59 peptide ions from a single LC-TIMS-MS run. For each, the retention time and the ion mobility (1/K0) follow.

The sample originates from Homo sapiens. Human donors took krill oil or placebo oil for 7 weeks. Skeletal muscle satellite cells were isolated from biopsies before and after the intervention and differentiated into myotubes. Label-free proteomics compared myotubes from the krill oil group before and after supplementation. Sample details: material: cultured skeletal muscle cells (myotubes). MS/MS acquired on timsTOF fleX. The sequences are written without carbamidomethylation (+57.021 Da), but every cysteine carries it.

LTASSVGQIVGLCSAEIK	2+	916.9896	37.5	1.054
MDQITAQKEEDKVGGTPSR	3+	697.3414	11.6	0.860
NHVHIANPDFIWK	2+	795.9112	24.3	0.975
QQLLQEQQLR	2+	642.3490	18.5	0.872
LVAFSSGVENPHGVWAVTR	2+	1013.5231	31.6	1.117
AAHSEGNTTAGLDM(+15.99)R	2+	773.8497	7.8	0.925
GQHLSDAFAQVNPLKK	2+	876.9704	24.7	1.074
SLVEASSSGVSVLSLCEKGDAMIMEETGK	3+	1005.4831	43.3	1.094
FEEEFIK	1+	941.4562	22.4	1.275
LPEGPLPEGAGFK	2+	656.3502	28.0	0.920
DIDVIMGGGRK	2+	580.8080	19.8	0.855
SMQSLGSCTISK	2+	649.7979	15.8	0.874
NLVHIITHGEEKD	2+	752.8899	15.3	0.945
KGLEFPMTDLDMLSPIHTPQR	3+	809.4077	44.8	0.945
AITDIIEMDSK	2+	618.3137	32.7	0.857
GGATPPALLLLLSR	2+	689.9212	53.3	0.901
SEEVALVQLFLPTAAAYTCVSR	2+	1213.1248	58.3	1.151
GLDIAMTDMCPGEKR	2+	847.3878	26.1	1.039
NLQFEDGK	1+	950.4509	13.3	1.271
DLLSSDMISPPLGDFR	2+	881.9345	51.6	1.011
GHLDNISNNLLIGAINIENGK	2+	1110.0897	41.4	1.163
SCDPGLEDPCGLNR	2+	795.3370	19.6	0.949
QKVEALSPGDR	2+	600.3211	9.0	0.864
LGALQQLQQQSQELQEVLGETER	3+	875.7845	52.7	0.898
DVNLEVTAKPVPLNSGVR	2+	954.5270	28.8	1.075
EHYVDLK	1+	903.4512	10.1	1.265
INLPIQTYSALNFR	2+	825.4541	44.0	0.993
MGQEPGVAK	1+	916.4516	8.2	1.269
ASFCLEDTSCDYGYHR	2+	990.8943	23.1	1.057
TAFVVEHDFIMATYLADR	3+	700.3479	44.6	0.887
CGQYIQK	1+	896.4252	7.5	1.262
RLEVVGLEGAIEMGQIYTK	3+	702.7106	41.9	0.933
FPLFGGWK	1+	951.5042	39.7	1.272
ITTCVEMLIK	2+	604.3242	31.3	0.855
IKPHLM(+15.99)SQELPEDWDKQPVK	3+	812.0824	20.5	0.910
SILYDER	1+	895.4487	14.8	1.260
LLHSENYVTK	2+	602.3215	10.7	0.868
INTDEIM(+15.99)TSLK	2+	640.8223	21.8	0.901
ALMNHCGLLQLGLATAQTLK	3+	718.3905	43.3	0.930
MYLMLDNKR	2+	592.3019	20.2	0.880
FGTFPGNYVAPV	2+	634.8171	42.4	0.866
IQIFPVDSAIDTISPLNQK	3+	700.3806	51.5	0.871
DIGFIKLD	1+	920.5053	40.1	1.272
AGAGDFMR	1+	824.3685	13.8	1.203
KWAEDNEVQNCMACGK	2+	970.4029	15.0	1.029
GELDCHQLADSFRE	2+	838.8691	23.0	0.981
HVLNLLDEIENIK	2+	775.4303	45.0	0.992
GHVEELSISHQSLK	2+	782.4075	13.9	0.990
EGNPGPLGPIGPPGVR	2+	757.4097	29.4	0.925
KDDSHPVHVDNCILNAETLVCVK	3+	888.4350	30.3	0.943
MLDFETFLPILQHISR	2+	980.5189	58.6	1.077
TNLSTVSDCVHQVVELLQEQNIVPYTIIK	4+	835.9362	60.8	0.946
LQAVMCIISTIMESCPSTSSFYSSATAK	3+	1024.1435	60.2	0.985
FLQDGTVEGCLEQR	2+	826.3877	25.3	0.978
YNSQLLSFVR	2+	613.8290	33.1	0.856
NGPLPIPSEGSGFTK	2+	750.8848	29.8	0.919
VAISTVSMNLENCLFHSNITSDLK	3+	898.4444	48.9	0.912
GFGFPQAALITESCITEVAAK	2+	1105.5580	51.4	1.164
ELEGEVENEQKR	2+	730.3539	8.9	0.945